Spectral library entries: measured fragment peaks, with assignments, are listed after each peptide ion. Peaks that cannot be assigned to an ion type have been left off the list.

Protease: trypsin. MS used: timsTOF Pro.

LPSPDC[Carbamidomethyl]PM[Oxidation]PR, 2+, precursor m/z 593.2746
	[395.233, 94] = b4
	[479.699, 100] = y8-NH3++
	[516.263, 79] = y4
	[536.741, 69] = y9++
	[670.277, 70] = b6
	[676.304, 86] = y5
	[791.320, 61] = y6
	[888.371, 49] = y7
	[1055.440, 43] = y9-NH3
Confidence: 0.98